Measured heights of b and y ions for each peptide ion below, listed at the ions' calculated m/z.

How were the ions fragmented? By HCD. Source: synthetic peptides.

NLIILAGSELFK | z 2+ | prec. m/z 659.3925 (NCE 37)
m/z 147.113 intensité 9 (y1)
m/z 228.134 intensité 95 (b2)
m/z 294.181 intensité 25 (y2)
m/z 341.218 intensité 100 (b3)
m/z 407.265 intensité 19 (y3)
m/z 454.302 intensité 11 (b4)
m/z 536.308 intensité 9 (y4)
m/z 567.386 intensité 1 (b5)
m/z 623.340 intensité 8 (y5)
m/z 680.361 intensité 36 (y6)
m/z 751.398 intensité 47 (y7)
m/z 864.483 intensité 51 (y8)
m/z 977.567 intensité 50 (y9)
m/z 1090.651 intensité 18 (y10)

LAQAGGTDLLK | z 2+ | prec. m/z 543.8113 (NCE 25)
m/z 147.113 intensité 44 (y1)
m/z 185.128 intensité 38 (b2)
m/z 260.197 intensité 8 (y2)
m/z 313.187 intensité 54 (b3)
m/z 384.224 intensité 25 (b4)
m/z 451.751 intensité 81 (y9++)
m/z 487.269 intensité 31 (y10++)
m/z 646.377 intensité 9 (y6)
m/z 703.398 intensité 89 (y7)
m/z 774.436 intensité 100 (y8)
m/z 902.494 intensité 32 (y9)
m/z 973.531 intensité 14 (y10)

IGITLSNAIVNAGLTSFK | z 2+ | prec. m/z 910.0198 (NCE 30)
m/z 147.113 intensité 7 (y1)
m/z 171.113 intensité 16 (b2)
m/z 284.197 intensité 20 (b3)
m/z 294.181 intensité 14 (y2)
m/z 381.213 intensité 19 (y3)
m/z 385.245 intensité 53 (b4)
m/z 482.261 intensité 37 (y4)
m/z 498.329 intensité 10 (b5)
m/z 585.361 intensité 2 (b6)
m/z 595.345 intensité 12 (y5)
m/z 652.366 intensité 43 (y6)
m/z 699.404 intensité 7 (b7)
m/z 723.404 intensité 31 (y7)
m/z 768.425 intensité 2 (y15++)
m/z 770.441 intensité 17 (b8)
m/z 837.446 intensité 67 (y8)
m/z 883.525 intensité 2 (b9)
m/z 936.515 intensité 100 (y9)
m/z 1049.599 intensité 68 (y10)
m/z 1120.636 intensité 39 (y11)
m/z 1234.679 intensité 39 (y12)
m/z 1321.711 intensité 78 (y13)
m/z 1434.795 intensité 17 (y14)
m/z 1535.843 intensité 10 (y15)

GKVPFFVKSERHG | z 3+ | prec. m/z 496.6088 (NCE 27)
m/z 186.124 intensité 26 (b2)
m/z 213.098 intensité 2 (y2)
m/z 285.192 intensité 17 (b3)
m/z 293.141 intensité 1 (y5++)
m/z 357.188 intensité 2 (y6++)
m/z 369.199 intensité 1 (y3)
m/z 406.722 intensité 2 (y7++)
m/z 480.257 intensité 5 (y8++)
m/z 498.242 intensité 1 (y4)
m/z 529.313 intensité 1 (b5)
m/z 553.791 intensité 6 (y9++)
m/z 585.274 intensité 10 (y5)
m/z 602.317 intensité 100 (y10++)
m/z 638.364 intensité 1 (b11++)
m/z 651.851 intensité 43 (y11++)
m/z 676.382 intensité 2 (b6)
m/z 713.369 intensité 8 (y6)
m/z 775.450 intensité 1 (b7)
m/z 812.437 intensité 4 (y7)
m/z 959.506 intensité 3 (y8)
m/z 1106.574 intensité 1 (y9)

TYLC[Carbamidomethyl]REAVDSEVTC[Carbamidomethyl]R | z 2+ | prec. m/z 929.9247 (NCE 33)
m/z 175.119 intensité 24 (y1)
m/z 265.118 intensité 22 (b2)
m/z 335.150 intensité 8 (y2)
m/z 436.197 intensité 12 (y3)
m/z 535.266 intensité 18 (y4)
m/z 661.312 intensité 9 (y11++)
m/z 694.334 intensité 10 (b5)
m/z 741.327 intensité 11 (y12++)
m/z 751.340 intensité 100 (y6)
m/z 866.367 intensité 27 (y7)
m/z 965.436 intensité 12 (y8)
m/z 993.482 intensité 7 (b8)
m/z 1036.473 intensité 21 (y9)
m/z 1108.509 intensité 96 (b9)
m/z 1165.515 intensité 27 (y10)
m/z 1324.584 intensité 23 (b11)
m/z 1423.652 intensité 12 (b12)
m/z 1684.731 intensité 7 (b14)

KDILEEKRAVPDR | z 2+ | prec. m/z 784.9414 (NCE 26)
m/z 175.119 intensité 63 (y1)
m/z 387.199 intensité 11 (y3)
m/z 421.254 intensité 3 (y7++)
m/z 485.775 intensité 5 (y8++)
m/z 557.304 intensité 5 (y5)
m/z 599.340 intensité 3 (b5)
m/z 663.380 intensité 100 (y11++)
m/z 697.886 intensité 5 (b12++)
m/z 720.894 intensité 10 (y12++)
m/z 728.383 intensité 6 (b6)
m/z 841.500 intensité 5 (y7)
m/z 1182.684 intensité 7 (b10)
m/z 1394.764 intensité 34 (b12)

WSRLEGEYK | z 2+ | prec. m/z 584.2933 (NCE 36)
m/z 147.113 intensité 43 (y1)
m/z 274.119 intensité 1 (b2)
m/z 310.176 intensité 39 (y2)
m/z 430.220 intensité 8 (b3)
m/z 491.254 intensité 2 (y8++)
m/z 496.240 intensité 6 (y4)
m/z 625.283 intensité 1 (y5)
m/z 672.346 intensité 17 (b5)
m/z 729.368 intensité 15 (b6)
m/z 738.367 intensité 3 (y6)
m/z 858.410 intensité 100 (b7)
m/z 894.468 intensité 1 (y7)
m/z 981.500 intensité 8 (y8)
m/z 1021.474 intensité 14 (b8)

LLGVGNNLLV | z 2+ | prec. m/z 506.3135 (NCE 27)
m/z 118.086 intensité 71 (y1)
m/z 227.175 intensité 62 (b2)
m/z 231.170 intensité 46 (y2)
m/z 668.373 intensité 100 (b7)
m/z 728.430 intensité 17 (y7)
m/z 781.457 intensité 93 (b8)

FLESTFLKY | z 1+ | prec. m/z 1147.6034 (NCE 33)
m/z 182.081 intensité 2 (y1)
m/z 261.160 intensité 100 (b2)
m/z 310.176 intensité 71 (y2)
m/z 390.202 intensité 77 (b3)
m/z 423.260 intensité 16 (y3)
m/z 477.234 intensité 17 (b4)
m/z 570.329 intensité 22 (y4)
m/z 578.282 intensité 45 (b5)
m/z 725.350 intensité 18 (b6)
m/z 758.408 intensité 15 (y6)
m/z 838.435 intensité 5 (b7)
m/z 887.451 intensité 7 (y7)
m/z 966.529 intensité 4 (b8)
m/z 1000.535 intensité 4 (y8)

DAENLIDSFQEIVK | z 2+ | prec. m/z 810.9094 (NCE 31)
m/z 147.113 intensité 13 (y1)
m/z 187.071 intensité 30 (b2)
m/z 246.181 intensité 14 (y2)
m/z 316.114 intensité 23 (b3)
m/z 359.265 intensité 11 (y3)
m/z 430.157 intensité 36 (b4)
m/z 488.308 intensité 13 (y4)
m/z 543.241 intensité 54 (b5)
m/z 616.366 intensité 9 (y5)
m/z 656.325 intensité 5 (b6)
m/z 763.435 intensité 11 (y6)
m/z 771.352 intensité 1 (b7)
m/z 850.467 intensité 30 (y7)
m/z 858.384 intensité 1 (b8)
m/z 965.494 intensité 100 (y8)
m/z 1078.578 intensité 79 (y9)
m/z 1191.662 intensité 16 (y10)
m/z 1262.554 intensité 1 (b11)
m/z 1305.705 intensité 11 (y11)
m/z 1434.747 intensité 1 (y12)

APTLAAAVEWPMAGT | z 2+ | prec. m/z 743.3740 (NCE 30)
m/z 120.066 intensité 38 (y1)
m/z 169.097 intensité 13 (b2)
m/z 177.087 intensité 16 (y2)
m/z 248.124 intensité 9 (y3)
m/z 270.145 intensité 13 (b3)
m/z 383.229 intensité 30 (b4)
m/z 454.266 intensité 35 (b5)
m/z 476.217 intensité 100 (y5)
m/z 525.303 intensité 48 (b6)
m/z 596.340 intensité 39 (b7)
m/z 662.297 intensité 23 (y6)
m/z 695.409 intensité 35 (b8)
m/z 824.451 intensité 81 (b9)
m/z 1010.531 intensité 65 (b10)